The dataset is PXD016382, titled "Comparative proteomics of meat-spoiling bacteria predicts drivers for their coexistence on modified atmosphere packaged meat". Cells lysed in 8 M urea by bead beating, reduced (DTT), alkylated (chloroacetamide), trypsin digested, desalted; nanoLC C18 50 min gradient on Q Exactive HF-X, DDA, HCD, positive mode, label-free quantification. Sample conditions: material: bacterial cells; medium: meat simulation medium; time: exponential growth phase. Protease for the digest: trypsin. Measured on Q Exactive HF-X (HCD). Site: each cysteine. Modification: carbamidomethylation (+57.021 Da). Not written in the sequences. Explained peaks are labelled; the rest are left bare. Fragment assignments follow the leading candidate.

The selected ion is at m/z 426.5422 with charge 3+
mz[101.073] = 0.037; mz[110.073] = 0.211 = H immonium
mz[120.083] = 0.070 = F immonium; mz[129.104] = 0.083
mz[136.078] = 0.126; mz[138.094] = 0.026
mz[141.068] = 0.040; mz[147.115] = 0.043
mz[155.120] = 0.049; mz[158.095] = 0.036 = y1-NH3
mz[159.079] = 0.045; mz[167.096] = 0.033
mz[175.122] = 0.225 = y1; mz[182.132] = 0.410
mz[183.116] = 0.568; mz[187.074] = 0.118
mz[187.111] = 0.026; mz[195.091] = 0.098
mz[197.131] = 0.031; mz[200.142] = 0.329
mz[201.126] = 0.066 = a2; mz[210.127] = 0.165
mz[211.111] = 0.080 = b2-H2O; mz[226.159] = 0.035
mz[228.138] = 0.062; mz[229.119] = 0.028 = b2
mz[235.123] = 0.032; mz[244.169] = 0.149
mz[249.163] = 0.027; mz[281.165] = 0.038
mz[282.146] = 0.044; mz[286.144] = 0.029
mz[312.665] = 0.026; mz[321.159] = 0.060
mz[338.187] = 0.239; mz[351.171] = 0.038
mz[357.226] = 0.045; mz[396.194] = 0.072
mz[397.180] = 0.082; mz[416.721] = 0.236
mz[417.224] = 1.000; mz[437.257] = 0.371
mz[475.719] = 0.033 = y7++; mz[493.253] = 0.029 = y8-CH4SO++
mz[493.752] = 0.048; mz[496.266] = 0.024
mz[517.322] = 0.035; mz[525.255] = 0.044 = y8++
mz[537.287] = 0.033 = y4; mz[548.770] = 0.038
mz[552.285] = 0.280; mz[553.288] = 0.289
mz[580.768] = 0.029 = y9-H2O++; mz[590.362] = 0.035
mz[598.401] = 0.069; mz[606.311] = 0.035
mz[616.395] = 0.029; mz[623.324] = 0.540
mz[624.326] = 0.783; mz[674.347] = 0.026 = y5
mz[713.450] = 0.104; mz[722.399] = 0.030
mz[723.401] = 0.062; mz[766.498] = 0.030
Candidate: VEVM(ox)EHTNFR, probability 0.90
Formula: C54H84N16O18S | Precursor error: +13.9 ppm | Taxon: Brochothrix thermosphacta